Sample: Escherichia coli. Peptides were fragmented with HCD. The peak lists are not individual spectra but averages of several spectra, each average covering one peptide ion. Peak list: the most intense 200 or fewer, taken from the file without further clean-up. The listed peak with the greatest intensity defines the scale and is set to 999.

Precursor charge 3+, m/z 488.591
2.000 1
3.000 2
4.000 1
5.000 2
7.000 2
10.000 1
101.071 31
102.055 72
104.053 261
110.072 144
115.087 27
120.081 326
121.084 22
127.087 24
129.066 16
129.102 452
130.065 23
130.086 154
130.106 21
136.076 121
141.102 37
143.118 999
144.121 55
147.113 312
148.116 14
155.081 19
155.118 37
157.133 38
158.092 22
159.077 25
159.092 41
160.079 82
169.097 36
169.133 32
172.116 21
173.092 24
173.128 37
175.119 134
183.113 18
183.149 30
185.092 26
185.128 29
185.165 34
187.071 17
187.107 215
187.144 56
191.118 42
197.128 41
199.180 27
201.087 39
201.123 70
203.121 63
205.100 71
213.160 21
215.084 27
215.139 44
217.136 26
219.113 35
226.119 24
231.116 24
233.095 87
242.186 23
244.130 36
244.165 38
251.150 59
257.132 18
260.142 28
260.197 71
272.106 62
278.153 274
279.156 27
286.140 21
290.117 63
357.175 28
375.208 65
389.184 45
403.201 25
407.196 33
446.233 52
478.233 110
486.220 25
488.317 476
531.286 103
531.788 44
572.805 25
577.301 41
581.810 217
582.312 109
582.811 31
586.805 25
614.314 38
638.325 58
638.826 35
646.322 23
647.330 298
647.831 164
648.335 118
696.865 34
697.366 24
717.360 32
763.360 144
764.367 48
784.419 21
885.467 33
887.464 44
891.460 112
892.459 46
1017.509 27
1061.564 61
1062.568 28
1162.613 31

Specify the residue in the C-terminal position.
Lysine, K.

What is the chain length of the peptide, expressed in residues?
Residues: 14.

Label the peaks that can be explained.
102.055 → immonium E
104.053 → immonium M
129.102 → y1-18
130.086 → y1-17
130.106 → y1-18 isotope
143.118 → a2
144.121 → a2 isotope
147.113 → y1
148.116 → y1 isotope
159.077 → internal-TG
173.092 → internal-AE-28
187.071 → internal-DA
201.087 → internal-AE
203.121 → internal-VM-28
205.100 → internal-MT-28
215.084 → internal-MT-18
231.116 → internal-VM
233.095 → internal-MT
242.186 → internal-LK
244.130 → internal-KD
260.142 → y2-18
272.106 → internal-MTG-18
278.153 → y2
279.156 → y2 isotope
286.140 → internal-DAV
290.117 → internal-MTG
357.175 → internal-DAVA
375.208 → a4
389.184 → y3-18
403.201 → b4
407.196 → y3
446.233 → y8(2+)
478.233 → y4
531.286 → y10(2+)
531.788 → y10(2+) isotope
572.805 → y11-18(2+)
577.301 → y5
581.810 → y11(2+)
582.312 → y11(2+) isotope
582.811 → y11(2+) 2nd isotope
638.325 → y12-18(2+)
638.826 → y12-18(2+) isotope
647.330 → y12(2+)
647.831 → y12(2+) isotope
648.335 → y12(2+) 2nd isotope
696.865 → y13(2+)
697.366 → y13(2+) isotope
763.360 → y7
764.367 → y7 isotope
887.464 → b9
891.460 → y8
892.459 → y8 isotope
1061.564 → y10
1062.568 → y10 isotope
1162.613 → y11

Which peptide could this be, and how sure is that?
#1 AVMTGLKDAVAEMK	0.99

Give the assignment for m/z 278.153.
Ion: y2. m/z: 278.153. Corresponds to the last 2 residues (MK), charge 1+.

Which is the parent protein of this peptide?
Pyridoxine 5'-phosphate synthase (pdxJ, P0A794), residues 222 to 235.